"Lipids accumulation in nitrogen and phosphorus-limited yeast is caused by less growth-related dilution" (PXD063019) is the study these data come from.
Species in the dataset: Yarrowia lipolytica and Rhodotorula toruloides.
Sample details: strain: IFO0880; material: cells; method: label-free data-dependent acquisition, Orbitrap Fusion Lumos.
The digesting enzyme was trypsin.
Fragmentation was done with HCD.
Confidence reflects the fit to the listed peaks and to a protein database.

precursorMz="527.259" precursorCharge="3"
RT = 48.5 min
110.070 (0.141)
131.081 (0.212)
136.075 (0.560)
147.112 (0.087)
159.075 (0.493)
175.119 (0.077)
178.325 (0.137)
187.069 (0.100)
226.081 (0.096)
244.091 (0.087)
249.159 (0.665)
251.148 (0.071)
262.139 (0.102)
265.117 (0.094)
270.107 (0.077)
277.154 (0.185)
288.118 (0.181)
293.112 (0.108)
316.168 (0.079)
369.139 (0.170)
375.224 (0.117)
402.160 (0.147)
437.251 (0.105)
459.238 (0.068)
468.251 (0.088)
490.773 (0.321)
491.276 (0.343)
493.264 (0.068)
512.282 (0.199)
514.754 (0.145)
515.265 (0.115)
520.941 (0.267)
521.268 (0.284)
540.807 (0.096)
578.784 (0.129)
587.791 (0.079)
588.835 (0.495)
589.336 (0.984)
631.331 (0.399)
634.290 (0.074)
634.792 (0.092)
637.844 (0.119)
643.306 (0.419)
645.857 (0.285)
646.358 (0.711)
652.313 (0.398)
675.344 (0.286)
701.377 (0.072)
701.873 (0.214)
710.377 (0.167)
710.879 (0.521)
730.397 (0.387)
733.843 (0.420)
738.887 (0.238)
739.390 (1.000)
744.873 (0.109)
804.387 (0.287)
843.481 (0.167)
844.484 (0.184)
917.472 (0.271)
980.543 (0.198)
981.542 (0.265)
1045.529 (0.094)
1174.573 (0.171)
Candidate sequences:
1. LYEEQLEYHLDK, probability 99%
Formula: C72H106N16O24 | Theoretical neutral mass: 1578.7566 Da | Share of listed intensity explained: 31% | Bond coverage: 11 of 11 | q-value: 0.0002 | Precursor neutral mass: 1578.755 Da | Stretches of unproven order: none
Annotation: 110.070 immonium H, 136.075 immonium Y, 147.112 y1, 249.159 a2, 262.139 y2, 277.154 b2, 375.224 y3, 459.238 y7^2, 512.282 y4, 514.754 y8-NH3^2, 578.784 y9-H2O^2, 587.791 y9^2, 643.306 y10-H2O^2, 652.313 y10^2, 675.344 y5, 733.843 y11^2, 804.387 y6, 917.472 y7, 1045.529 y8, 1174.573 y9